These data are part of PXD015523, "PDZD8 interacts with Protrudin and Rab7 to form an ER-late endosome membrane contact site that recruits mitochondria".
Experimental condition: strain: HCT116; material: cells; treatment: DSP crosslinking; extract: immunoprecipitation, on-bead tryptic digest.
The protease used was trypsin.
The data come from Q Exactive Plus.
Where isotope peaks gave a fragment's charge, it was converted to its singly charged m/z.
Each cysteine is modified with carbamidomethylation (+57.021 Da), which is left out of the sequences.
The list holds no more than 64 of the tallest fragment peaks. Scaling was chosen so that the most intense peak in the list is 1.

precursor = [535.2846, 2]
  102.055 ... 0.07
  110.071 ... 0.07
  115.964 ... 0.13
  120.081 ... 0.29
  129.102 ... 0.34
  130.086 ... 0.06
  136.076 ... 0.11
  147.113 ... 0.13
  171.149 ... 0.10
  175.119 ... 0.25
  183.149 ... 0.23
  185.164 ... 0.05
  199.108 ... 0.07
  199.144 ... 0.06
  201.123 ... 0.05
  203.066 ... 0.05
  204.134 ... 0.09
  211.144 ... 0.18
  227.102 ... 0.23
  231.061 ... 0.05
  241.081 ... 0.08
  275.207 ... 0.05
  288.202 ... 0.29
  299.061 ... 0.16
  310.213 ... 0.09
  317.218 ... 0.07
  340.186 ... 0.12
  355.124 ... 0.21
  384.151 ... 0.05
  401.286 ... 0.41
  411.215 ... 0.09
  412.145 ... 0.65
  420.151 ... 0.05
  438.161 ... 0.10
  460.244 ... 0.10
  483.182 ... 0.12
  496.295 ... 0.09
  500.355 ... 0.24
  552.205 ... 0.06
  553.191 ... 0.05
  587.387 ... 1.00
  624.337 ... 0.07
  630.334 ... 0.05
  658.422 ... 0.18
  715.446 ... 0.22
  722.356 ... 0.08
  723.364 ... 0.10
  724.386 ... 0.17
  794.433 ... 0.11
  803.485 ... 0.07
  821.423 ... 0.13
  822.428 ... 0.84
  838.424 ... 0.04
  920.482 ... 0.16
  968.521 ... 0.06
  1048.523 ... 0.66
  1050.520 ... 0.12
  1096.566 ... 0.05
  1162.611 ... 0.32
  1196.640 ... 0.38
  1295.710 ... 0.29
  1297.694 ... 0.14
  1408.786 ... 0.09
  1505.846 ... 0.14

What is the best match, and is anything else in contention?
[Gln->pyro-Glu]-QENGASVILR (0.99)

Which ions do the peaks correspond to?
immonium E	102.06
y1	175.12
b2	241.08
y2	288.20
b3	355.12
a4	384.15
y3	401.29
b4	412.15
b5	483.18
y4	500.36
b6-H2O	552.21
b6-NH3	553.19
y5	587.39
y6	658.42
y7	715.45